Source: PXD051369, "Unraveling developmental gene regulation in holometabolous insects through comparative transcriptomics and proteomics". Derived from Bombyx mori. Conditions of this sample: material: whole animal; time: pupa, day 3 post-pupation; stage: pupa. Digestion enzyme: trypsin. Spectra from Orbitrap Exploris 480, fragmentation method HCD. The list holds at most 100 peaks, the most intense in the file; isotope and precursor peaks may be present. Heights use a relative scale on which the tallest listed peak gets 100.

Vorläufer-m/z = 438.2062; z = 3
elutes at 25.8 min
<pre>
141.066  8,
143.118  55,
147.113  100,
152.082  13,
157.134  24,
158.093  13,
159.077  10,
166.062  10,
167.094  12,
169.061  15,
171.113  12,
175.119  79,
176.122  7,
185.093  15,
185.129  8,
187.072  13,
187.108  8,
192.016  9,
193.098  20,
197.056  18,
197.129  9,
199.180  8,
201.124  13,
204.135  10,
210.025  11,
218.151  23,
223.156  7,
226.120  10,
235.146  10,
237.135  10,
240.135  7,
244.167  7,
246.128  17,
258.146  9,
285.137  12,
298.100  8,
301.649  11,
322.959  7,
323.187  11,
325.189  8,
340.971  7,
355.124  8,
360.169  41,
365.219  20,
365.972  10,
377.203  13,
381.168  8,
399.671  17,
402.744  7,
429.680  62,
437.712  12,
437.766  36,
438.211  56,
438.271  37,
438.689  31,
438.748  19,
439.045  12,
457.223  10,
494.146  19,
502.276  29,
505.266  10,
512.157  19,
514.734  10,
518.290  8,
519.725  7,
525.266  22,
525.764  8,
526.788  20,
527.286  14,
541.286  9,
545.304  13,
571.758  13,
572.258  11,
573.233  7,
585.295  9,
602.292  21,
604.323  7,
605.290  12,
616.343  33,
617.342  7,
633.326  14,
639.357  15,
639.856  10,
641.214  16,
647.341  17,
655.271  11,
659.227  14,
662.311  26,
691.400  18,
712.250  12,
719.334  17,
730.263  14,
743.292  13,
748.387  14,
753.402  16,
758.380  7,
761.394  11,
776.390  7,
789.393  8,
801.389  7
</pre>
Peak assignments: 143.118 = a(2); 158.093 = y(1)-NH3; 171.113 = b(2); 175.119 = y(1); 176.122 = y(1) isotope; 377.203 = y(7)++; 438.211 = p+++; 457.223 = y(8)++; 514.734 = y(9)++; 545.304 = y(5); 571.758 = y(10)++; 572.258 = y(10)++ isotope; 616.343 = y(6); 617.342 = y(6) isotope; 753.402 = y(7)
Peptide: AVNDC(+57.02)HAEVAAR - 0.99
Theoretical neutral mass: 1311.5990 Da; Precursor error: -1.7 ppm; Intensity explained: 21%; Bond coverage: 7 of 11; Neutral mass: 1311.597 Da